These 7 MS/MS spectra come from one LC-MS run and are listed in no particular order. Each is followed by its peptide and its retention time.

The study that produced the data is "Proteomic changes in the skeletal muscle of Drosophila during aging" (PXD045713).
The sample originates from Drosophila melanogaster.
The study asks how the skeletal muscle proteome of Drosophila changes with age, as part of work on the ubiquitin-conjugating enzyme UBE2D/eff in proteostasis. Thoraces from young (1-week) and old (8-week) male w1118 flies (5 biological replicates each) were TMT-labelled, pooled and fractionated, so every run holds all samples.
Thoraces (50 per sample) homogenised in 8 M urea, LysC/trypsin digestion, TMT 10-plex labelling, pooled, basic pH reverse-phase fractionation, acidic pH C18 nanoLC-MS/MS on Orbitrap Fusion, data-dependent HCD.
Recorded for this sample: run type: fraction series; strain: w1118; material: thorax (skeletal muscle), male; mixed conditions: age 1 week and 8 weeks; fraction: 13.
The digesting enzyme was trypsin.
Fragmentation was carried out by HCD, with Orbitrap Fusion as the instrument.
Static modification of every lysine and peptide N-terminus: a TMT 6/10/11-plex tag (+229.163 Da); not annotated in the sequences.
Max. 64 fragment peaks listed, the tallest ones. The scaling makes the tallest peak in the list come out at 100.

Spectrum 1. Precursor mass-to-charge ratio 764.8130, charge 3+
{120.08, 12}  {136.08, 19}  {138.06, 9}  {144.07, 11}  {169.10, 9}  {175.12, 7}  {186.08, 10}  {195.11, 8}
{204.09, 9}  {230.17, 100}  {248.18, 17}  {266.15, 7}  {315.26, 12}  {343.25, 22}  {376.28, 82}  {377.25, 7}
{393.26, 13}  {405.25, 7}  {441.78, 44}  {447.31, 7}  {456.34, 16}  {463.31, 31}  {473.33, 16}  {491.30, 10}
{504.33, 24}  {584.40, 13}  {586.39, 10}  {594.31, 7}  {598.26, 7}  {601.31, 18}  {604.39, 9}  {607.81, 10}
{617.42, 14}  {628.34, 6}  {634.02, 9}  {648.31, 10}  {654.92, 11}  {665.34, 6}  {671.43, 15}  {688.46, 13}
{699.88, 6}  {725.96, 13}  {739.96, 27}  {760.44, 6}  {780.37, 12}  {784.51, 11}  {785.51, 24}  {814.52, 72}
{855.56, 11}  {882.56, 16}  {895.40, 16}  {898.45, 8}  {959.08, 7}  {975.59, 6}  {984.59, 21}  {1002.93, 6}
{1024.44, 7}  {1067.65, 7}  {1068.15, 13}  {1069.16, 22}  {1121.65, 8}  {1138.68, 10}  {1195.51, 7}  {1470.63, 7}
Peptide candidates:
- LLQSIAEHKPLLDK (99%)
Peak annotations: 230.17 (intact tag); 315.26 (a(1)); 343.25 (b(1)); 376.28 (y(1)); 456.34 (b(2)); 491.30 (y(2)); 584.40 (b(3)); 586.39 (y(6)^2); 604.39 (y(3)); 654.92 (y(7)^2); 671.43 (b(4)); 739.96 (b(9)^2); 784.51 (b(5)); 814.52 (y(5)); 855.56 (b(6)); 959.08 (b(13)^2); 975.59 (y(13)^2); 984.59 (b(7)); 1121.65 (b(8))
RT: 93.0 min

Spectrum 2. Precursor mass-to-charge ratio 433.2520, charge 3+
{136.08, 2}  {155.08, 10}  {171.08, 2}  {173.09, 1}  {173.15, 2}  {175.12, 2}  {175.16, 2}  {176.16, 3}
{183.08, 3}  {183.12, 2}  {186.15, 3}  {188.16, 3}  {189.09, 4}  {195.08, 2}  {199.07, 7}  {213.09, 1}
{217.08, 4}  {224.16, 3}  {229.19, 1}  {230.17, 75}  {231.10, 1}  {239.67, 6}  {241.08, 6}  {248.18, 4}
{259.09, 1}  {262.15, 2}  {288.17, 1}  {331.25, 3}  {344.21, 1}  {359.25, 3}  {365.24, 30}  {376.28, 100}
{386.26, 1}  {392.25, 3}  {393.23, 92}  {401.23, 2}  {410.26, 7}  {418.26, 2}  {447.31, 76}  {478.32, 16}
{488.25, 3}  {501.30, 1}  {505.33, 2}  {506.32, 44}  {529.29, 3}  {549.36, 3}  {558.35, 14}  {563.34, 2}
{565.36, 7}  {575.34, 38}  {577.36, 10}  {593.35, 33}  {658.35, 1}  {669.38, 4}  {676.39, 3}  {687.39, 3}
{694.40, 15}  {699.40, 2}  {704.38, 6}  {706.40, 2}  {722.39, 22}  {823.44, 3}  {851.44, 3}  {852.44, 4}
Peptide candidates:
- YISEEAK (98%)
Peak annotations: 136.08 (immonium Y); 189.09 (int SE-28); 199.07 (int SE-18); 217.08 (int SE); 224.16 (y(2)^2); 230.17 (intact tag); 231.10 (int EE-28); 241.08 (int EE-18); 259.09 (int EE); 359.25 (y(1)-17); 365.24 (a(1)); 376.28 (y(1)); 393.23 (b(1)); 447.31 (y(2)); 478.32 (a(2)); 506.32 (b(2)); 558.35 (y(3)-18); 565.36 (a(3)); 575.34 (b(3)-18); 593.35 (b(3)); 687.39 (y(4)-18); 694.40 (a(4)); 704.38 (b(4)-18); 722.39 (b(4)); 823.44 (a(5)); 851.44 (b(5))
RT: 37.3 min

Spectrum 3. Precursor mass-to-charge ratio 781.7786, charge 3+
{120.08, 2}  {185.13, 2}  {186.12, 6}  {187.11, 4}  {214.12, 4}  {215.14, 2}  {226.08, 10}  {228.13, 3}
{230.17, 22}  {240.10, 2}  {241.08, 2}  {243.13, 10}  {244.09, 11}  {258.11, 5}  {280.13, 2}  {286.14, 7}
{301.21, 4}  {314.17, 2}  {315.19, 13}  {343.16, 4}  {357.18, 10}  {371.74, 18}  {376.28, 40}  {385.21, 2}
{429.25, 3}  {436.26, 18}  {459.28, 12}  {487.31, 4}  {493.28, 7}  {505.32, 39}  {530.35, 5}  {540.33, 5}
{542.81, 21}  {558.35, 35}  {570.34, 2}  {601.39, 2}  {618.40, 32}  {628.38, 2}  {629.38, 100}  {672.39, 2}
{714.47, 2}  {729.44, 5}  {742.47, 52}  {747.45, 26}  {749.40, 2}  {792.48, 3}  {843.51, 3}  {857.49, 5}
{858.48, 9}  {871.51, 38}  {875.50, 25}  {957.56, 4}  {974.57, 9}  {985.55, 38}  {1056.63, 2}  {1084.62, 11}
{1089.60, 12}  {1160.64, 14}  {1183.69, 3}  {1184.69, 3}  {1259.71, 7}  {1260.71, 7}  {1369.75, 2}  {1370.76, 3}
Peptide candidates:
- AASVALENVVADVQELEK (99%)
Peak annotations: 185.13 (int AL); 186.12 (int NV-28); 187.11 (int SV); 214.12 (int NV); 215.14 (int LE-28); 226.08 (int EN-18); 228.13 (int VQ); 230.17 (intact tag); 240.10 (int QE-18); 243.13 (int LE); 244.09 (int EN); 258.11 (int QE); 286.14 (int VAD); 301.21 (b(1)); 314.17 (int ALE); 343.16 (int ENV); 357.18 (int LEN); 376.28 (y(1)); 385.21 (int VVAD); 429.25 (y(5)-18^2); 459.28 (b(3)); 487.31 (y(2)-18); 505.32 (y(2)); 530.35 (a(4)); 540.33 (b(4)-18); 558.35 (b(4)); 601.39 (a(5)); 618.40 (y(3)); 629.38 (b(5)); 714.47 (a(6)); 729.44 (y(4)-18); 742.47 (b(6)); 747.45 (y(4)); 843.51 (a(7)); 857.49 (y(5)-18); 858.48 (y(5)-17); 871.51 (b(7)); 875.50 (y(5)); 957.56 (a(8)); 974.57 (y(6)); 985.55 (b(8)); 1056.63 (a(9)); 1084.62 (b(9)); 1089.60 (y(7)); 1160.64 (y(8)); 1183.69 (b(10)); 1184.69 (b(10)+i); 1259.71 (y(9)); 1260.71 (y(9)+i); 1369.75 (b(12)); 1370.76 (b(12)+i)
RT: 135.6 min

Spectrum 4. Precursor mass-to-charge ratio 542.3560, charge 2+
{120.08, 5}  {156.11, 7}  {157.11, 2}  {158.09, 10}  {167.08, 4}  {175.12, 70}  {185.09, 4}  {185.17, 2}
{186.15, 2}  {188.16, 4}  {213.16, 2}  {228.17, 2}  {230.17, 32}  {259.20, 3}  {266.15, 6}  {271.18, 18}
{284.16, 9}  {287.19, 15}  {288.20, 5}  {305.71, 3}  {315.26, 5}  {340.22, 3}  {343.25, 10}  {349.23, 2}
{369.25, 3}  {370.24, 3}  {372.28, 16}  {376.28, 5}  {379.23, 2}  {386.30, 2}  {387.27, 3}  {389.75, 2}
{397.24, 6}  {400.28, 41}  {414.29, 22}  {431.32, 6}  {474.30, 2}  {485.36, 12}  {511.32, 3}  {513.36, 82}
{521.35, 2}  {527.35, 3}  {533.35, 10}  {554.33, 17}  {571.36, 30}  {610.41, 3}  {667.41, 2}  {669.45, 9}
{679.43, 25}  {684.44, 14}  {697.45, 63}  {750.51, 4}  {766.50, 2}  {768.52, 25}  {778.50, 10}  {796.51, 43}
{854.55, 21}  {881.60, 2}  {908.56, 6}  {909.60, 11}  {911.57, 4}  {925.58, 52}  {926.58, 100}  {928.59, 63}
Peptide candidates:
- GLLPSVLR (99%)
Peak annotations: 157.11 (y(1)-18); 158.09 (y(1)-17); 167.08 (int PS-18); 175.12 (y(1)); 185.09 (int PS); 185.17 (int VL-28); 213.16 (int VL); 230.17 (intact tag); 259.20 (a(1)); 266.15 (int PSV-18); 271.18 (y(2)-17); 284.16 (int PSV); 287.19 (b(1)); 288.20 (y(2)); 370.24 (y(3)-17); 372.28 (a(2)); 387.27 (y(3)); 397.24 (int LPSV); 400.28 (b(2)); 474.30 (y(4)); 485.36 (a(3)); 513.36 (b(3)); 533.35 (precursor-18^2); 554.33 (y(5)-17); 571.36 (y(5)); 610.41 (b(4)); 667.41 (y(6)-17); 669.45 (a(5)); 679.43 (b(5)-18); 684.44 (y(6)); 697.45 (b(5)); 768.52 (a(6)); 778.50 (b(6)-18); 796.51 (b(6)); 881.60 (a(7)); 909.60 (b(7))
RT: 82.3 min

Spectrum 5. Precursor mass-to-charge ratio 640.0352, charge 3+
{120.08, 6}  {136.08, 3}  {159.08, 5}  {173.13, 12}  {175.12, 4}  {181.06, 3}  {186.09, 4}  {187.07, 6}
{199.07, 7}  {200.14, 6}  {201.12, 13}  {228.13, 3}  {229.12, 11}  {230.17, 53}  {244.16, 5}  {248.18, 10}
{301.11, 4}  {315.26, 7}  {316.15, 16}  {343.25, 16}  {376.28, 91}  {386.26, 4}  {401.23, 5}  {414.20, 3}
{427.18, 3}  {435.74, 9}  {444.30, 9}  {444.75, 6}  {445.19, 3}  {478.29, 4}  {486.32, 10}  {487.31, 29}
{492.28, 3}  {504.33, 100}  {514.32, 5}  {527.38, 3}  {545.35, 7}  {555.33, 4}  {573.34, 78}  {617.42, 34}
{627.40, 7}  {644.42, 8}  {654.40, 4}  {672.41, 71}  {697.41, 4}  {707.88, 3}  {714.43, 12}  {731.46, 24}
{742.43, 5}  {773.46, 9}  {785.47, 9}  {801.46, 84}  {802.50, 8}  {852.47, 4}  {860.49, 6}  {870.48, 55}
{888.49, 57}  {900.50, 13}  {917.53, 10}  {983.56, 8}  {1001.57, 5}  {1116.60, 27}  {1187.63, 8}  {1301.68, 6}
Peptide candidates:
- ITEVESLDANLQK (99%)
Peak annotations: 159.08 (int DA-28); 173.13 (int SL-28); 186.09 (int AN); 187.07 (int DA); 200.14 (int NL-28); 201.12 (int SL); 228.13 (int NL); 229.12 (int EV); 230.17 (intact tag); 244.16 (y(2)-17^2); 301.11 (int DAN); 315.26 (a(1)); 316.15 (int VES); 343.25 (b(1)); 376.28 (y(1)); 414.20 (int LDAN); 444.30 (b(2)); 445.19 (int EVES); 486.32 (y(2)-18); 487.31 (y(2)-17); 504.33 (y(2)); 545.35 (a(3)); 555.33 (b(3)-18); 573.34 (b(3)); 617.42 (y(3)); 644.42 (a(4)); 654.40 (b(4)-18); 672.41 (b(4)); 714.43 (y(4)-17); 731.46 (y(4)); 773.46 (a(5)); 785.47 (y(5)-17); 801.46 (b(5)); 802.50 (y(5)); 860.49 (a(6)); 870.48 (b(6)-18); 888.49 (b(6)); 900.50 (y(6)-17); 917.53 (y(6)); 983.56 (b(7)-18); 1001.57 (b(7)); 1116.60 (b(8)); 1187.63 (b(9)); 1301.68 (b(10))
RT: 85.0 min

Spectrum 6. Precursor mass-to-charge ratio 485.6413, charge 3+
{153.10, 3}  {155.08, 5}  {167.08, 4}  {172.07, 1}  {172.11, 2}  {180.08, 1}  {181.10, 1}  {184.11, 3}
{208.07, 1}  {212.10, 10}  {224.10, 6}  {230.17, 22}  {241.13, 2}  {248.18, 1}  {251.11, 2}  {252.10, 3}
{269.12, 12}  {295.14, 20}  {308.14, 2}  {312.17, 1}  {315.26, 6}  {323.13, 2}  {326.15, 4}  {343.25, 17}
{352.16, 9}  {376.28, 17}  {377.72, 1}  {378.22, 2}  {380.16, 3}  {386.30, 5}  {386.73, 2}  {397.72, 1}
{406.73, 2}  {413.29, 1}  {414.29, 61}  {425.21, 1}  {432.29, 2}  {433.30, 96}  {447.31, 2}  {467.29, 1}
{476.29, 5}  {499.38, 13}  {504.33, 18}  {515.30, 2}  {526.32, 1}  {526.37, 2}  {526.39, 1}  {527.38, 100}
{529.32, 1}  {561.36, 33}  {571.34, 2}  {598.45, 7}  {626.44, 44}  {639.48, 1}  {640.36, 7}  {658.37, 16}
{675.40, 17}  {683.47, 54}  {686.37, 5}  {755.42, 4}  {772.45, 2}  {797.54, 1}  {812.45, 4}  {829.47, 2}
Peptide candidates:
- LALVGPNGAGK (99%)
Peak annotations: 155.08 (int GP); 172.07 (int NG); 184.11 (int PN-28); 212.10 (int PN); 230.17 (intact tag); 269.12 (int GPN); 315.26 (a(1)); 326.15 (int GPNG); 343.25 (b(1)); 376.28 (y(1)); 378.22 (y(6)-17^2); 386.30 (a(2)); 386.73 (y(6)^2); 406.73 (y(7)-17^2); 414.29 (b(2)); 433.30 (y(2)); 499.38 (a(3)); 504.33 (y(3)); 527.38 (b(3)); 561.36 (y(4)); 598.45 (a(4)); 626.44 (b(4)); 658.37 (y(5)-17); 675.40 (y(5)); 683.47 (b(5)); 755.42 (y(6)-17); 772.45 (y(6)); 812.45 (y(7)-17); 829.47 (y(7))
RT: 66.8 min

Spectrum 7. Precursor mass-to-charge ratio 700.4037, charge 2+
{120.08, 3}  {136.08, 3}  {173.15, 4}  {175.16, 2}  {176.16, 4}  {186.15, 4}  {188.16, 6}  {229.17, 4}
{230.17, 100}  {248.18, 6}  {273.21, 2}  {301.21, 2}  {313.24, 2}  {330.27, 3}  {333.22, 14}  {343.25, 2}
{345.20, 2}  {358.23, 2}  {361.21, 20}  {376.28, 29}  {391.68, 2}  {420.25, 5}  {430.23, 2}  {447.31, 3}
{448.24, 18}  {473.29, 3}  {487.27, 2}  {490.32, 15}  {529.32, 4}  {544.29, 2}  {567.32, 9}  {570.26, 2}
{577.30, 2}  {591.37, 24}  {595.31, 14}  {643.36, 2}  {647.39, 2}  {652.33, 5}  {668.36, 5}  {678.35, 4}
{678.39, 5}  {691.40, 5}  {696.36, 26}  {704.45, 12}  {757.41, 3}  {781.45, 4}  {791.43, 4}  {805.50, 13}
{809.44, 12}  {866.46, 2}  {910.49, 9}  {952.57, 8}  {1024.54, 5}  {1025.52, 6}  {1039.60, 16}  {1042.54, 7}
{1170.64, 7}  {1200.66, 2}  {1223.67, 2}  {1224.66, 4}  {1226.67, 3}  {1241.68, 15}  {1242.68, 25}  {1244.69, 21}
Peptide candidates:
- MSFTLTNK (99%)
Peak annotations: 120.08 (immonium F); 230.17 (intact tag); 333.22 (a(1)); 361.21 (b(1)); 376.28 (y(1)); 420.25 (a(2)); 430.23 (b(2)-18); 448.24 (b(2)); 473.29 (y(2)-17); 490.32 (y(2)); 567.32 (a(3)); 577.30 (b(3)-18); 591.37 (y(3)); 595.31 (b(3)); 668.36 (a(4)); 678.35 (b(4)-18); 691.40 (precursor-18^2); 696.36 (b(4)); 704.45 (y(4)); 781.45 (a(5)); 791.43 (b(5)-18); 805.50 (y(5)); 809.44 (b(5)); 910.49 (b(6)); 952.57 (y(6)); 1024.54 (b(7)); 1039.60 (y(7))
RT: 71.3 min